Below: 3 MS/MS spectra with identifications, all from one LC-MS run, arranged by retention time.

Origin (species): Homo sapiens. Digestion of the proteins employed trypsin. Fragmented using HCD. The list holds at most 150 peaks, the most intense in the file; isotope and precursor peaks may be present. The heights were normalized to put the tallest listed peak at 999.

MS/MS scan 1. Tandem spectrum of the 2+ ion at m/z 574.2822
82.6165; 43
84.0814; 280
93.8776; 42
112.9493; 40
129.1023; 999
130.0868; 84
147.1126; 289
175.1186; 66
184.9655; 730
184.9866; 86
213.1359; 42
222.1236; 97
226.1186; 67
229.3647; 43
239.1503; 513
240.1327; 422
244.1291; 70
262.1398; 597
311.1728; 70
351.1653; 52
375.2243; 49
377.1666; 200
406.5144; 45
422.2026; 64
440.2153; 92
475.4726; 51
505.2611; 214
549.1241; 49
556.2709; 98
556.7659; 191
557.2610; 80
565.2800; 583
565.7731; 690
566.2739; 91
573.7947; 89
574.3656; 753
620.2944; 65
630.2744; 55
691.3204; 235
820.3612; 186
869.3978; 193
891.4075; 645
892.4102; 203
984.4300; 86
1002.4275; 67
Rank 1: QKAEADKN(deam)DK (99%)
Theoretical neutral mass: 1146.5517 Da
Peak annotations: {"129.1023": "y1-H2O", "565.7731": "p-NH3++", "891.4075": "y8", "262.1398": "y2", "565.2800": "p-H2O++", "239.1503": "b2-H2O", "240.1327": "b2-NH3", "147.1126": "y1", "84.0814": "K-NH3 immonium", "691.3204": "y6", "505.2611": "y4", "892.4102": "y8 iso1", "377.1666": "y3", "869.3978": "b8-NH3", "820.3612": "y7", "440.2153": "b4-NH3", "566.2739": "p-NH3++ iso1", "984.4300": "b9-NH3", "130.0868": "y1-NH3", "244.1291": "y2-H2O", "311.1728": "b3-NH3", "620.2944": "y5"}

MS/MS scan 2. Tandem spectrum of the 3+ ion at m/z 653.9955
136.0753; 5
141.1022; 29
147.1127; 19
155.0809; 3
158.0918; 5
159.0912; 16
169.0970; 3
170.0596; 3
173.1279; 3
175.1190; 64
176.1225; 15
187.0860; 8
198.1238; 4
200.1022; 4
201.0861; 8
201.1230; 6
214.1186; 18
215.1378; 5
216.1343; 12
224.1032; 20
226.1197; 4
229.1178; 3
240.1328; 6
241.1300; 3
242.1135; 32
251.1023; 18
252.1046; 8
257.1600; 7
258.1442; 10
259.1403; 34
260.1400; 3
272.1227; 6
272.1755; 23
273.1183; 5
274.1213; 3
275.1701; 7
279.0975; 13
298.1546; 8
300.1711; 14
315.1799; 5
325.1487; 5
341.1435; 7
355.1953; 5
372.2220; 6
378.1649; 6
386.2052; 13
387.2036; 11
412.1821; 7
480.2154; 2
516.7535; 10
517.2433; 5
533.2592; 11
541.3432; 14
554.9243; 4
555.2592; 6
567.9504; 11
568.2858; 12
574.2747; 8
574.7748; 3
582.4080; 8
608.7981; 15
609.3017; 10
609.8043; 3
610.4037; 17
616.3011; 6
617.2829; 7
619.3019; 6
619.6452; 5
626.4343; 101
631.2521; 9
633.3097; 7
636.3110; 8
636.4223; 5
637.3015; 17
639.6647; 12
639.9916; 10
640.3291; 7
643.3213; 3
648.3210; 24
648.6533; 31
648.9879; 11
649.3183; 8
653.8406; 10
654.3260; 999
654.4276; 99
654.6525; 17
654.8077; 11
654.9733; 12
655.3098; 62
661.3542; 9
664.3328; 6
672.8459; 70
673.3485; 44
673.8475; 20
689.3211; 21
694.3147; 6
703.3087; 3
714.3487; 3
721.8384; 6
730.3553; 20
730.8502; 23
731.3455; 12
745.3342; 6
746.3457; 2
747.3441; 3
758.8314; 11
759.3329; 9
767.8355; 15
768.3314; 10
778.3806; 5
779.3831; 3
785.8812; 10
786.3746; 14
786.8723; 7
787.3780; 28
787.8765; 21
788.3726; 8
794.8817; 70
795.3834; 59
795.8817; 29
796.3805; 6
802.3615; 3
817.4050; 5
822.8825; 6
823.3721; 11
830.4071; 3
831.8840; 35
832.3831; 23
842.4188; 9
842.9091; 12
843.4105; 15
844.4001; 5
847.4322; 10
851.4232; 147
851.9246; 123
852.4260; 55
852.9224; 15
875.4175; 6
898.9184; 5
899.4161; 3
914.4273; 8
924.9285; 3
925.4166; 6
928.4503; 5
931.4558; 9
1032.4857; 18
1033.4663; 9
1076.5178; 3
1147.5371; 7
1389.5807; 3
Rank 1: (carb)-SKIEDIRAEQEREGEK (90%)
Theoretical neutral mass: 1958.9657 Da
Species: Homo sapiens
Peak annotations: {"851.4232": "y14++", "851.9246": "y14++ iso1", "794.8817": "y13++", "672.8459": "y11++", "795.3834": "y13++ iso1", "852.4260": "y14++ iso2", "673.3485": "y11++ iso1", "259.1403": "b2", "242.1135": "b2-NH3", "648.6533": "p-NH3+++ iso1", "795.8817": "y13++ iso2", "648.3210": "p-NH3+++", "730.8502": "y12++ iso1", "673.8475": "y11++ iso2", "730.3553": "y12++", "147.1127": "y1", "843.4105": "b14++ iso1", "852.9224": "y14++ iso3", "786.3746": "y13-NH3++", "731.3455": "y12++ iso2", "568.2858": "y14+++ iso1", "842.9091": "b14++", "567.9504": "y14+++", "648.9879": "p-NH3+++ iso2", "258.1442": "y2-H2O", "785.8812": "y13-H2O++", "842.4188": "y14-H2O++", "649.3183": "p-NH3+++ iso3", "786.8723": "y13-NH3++ iso1", "721.8384": "y12-NH3++", "372.2220": "b3", "664.3328": "y11-NH3++", "875.4175": "y7", "616.3011": "b5", "796.3805": "y13++ iso3", "898.9184": "b15-NH3++", "355.1953": "b3-NH3", "241.1300": "b2-H2O", "899.4161": "b15-NH3++ iso1"}

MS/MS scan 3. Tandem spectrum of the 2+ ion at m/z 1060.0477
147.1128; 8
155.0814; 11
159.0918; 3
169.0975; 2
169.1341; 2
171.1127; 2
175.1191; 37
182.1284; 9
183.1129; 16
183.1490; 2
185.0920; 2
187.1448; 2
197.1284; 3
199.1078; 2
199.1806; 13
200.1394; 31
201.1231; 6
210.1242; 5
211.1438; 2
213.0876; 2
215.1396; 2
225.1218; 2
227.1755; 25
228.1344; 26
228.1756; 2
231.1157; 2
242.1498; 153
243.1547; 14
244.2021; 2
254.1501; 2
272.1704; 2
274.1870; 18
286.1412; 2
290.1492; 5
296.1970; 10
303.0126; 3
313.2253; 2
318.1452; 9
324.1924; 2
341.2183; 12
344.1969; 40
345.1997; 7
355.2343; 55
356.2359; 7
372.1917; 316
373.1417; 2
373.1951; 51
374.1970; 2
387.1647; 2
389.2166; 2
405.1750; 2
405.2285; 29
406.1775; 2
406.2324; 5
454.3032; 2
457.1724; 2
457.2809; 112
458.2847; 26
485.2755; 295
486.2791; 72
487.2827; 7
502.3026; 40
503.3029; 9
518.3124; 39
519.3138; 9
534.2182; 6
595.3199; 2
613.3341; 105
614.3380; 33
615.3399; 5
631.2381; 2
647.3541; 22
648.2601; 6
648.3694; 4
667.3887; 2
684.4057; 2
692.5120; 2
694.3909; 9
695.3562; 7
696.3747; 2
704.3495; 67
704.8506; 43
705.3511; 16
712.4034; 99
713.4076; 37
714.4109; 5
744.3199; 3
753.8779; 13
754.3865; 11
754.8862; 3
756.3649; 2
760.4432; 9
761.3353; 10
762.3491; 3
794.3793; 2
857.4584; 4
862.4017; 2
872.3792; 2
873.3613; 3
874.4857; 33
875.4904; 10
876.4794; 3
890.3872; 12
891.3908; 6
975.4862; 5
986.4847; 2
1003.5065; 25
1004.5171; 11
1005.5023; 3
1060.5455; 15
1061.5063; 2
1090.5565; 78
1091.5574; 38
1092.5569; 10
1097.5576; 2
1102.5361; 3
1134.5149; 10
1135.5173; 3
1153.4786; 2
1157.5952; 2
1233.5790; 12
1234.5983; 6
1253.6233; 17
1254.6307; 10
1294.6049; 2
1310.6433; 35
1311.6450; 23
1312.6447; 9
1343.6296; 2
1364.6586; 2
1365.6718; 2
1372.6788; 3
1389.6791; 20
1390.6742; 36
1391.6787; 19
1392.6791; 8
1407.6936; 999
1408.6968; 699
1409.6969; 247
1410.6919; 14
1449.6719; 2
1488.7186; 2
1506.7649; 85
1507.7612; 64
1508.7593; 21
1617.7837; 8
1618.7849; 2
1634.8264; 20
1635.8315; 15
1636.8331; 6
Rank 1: (pyro)-QFLLQVPGYSENLELMVR (99%)
Theoretical neutral mass: 2118.0820 Da
Species: Homo sapiens
Peak annotations: {"1407.6936": "y12", "1408.6968": "y12 iso1", "372.1917": "b3", "485.2755": "b4", "1409.6969": "y12 iso2", "242.1498": "int. LQ", "457.2809": "a4", "613.3341": "b5", "712.4034": "b6", "1506.7649": "y13", "1090.5565": "y9", "486.2791": "b4 iso1", "704.3495": "y12++", "1507.7612": "y13 iso1", "355.2343": "int. LLQ", "373.1951": "b3 iso1", "704.8506": "y12++ iso1", "502.3026": "int. FLLQ", "344.1969": "a3", "518.3124": "y4", "1091.5574": "y9 iso1", "175.1191": "y1", "713.4076": "b6 iso1", "1390.6742": "y12-NH3", "1310.6433": "y11", "874.4857": "y7", "614.3380": "b5 iso1", "200.1394": "int. QV-CO", "405.2285": "y3", "228.1344": "int. QV", "458.2847": "a4 iso1", "227.1755": "int. LL", "1311.6450": "y11 iso1", "647.3541": "y5", "1508.7593": "y13 iso2", "1389.6791": "y12-H2O", "1634.8264": "y14", "1391.6787": "y12-NH3 iso1", "274.1870": "y2", "1253.6233": "y10", "705.3511": "y12++ iso2", "1635.8315": "y14 iso1", "243.1547": "int. LQ iso1", "1410.6919": "y12 iso3", "753.8779": "y13++", "199.1806": "int. LL-CO", "341.2183": "int. LQV", "754.3865": "y13++ iso1", "155.0814": "int. PG", "1092.5569": "y9 iso2", "1254.6307": "y10 iso1", "875.4904": "y7 iso1", "503.3029": "int. FLLQ iso1", "760.4432": "y6", "694.3909": "b6-H2O", "318.1452": "int. PGY", "1312.6447": "y11 iso2", "519.3138": "y4 iso1", "1617.7837": "y14-NH3", "1392.6791": "y12-NH3 iso2", "356.2359": "int. LLQ iso1", "487.2827": "b4 iso2", "345.1997": "a3 iso1", "1636.8331": "y14 iso2", "648.2601": "int. PGYSEN", "534.2182": "int. PGYSE", "714.4109": "b6 iso2", "406.2324": "y3 iso1", "615.3399": "b5 iso2", "857.4584": "y7-NH3", "197.1284": "int. VP", "754.8862": "y13++ iso2", "684.4057": "a6", "169.1341": "int. VP-CO", "1618.7849": "y14-NH3 iso1", "254.1501": "int. VPG", "374.1970": "b3 iso2", "405.1750": "int. PGYS", "595.3199": "b5-H2O", "231.1157": "a2", "454.3032": "int. LLQV"}